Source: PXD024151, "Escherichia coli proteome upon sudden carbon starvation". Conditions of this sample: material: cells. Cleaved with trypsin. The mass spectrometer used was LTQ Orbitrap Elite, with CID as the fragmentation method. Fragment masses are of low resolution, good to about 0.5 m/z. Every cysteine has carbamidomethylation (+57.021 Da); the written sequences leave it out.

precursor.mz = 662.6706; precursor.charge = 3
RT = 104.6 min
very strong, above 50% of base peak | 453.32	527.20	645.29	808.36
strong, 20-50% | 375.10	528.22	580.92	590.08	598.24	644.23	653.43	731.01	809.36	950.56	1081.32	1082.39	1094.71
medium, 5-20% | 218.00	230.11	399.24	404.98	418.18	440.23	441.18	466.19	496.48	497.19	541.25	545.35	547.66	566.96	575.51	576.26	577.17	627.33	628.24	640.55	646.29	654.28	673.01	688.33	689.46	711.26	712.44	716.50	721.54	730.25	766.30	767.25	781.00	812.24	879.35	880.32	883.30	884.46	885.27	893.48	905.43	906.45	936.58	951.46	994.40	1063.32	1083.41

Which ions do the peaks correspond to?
[(527.20, "y5"), (808.36, "y8"), (453.32, "y9++"), (1081.32, "b9"), (590.08, "b10++"), (809.36, "y8 M+1"), (1082.39, "b9 M+1"), (598.24, "y6"), (528.22, "y5 M+1"), (580.92, "b10-H2O++ or y16+++"), (375.10, "b3"), (879.35, "b7"), (994.40, "b8"), (905.43, "y9"), (730.25, "b13++"), (497.19, "y10++"), (766.30, "b6"), (885.27, "b16++"), (711.26, "y7"), (541.25, "b9++"), (218.00, "y2"), (906.45, "y9 M+1"), (880.32, "b7 M+1"), (712.44, "y7 M+1"), (440.23, "b7++"), (767.25, "b6 M+1"), (1063.32, "b9-H2O"), (545.35, "y11-H2O++")]

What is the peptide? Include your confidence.
1) MDKYDLLDSPPLAPPDAK	99%

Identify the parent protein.
Intermembrane transport protein PqiB (pqiB, P43671), residues 139 to 156.

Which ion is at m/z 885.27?
The ion b16++ gives the peak at m/z 885.27; it corresponds to the first 16 residues (MDKYDLLDSPPLAPPD), charge 2+.

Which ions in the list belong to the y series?
y2, y5, y6, y7, y8, y9 and y10.

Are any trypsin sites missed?
Missed cleavage count: 1; located after K3.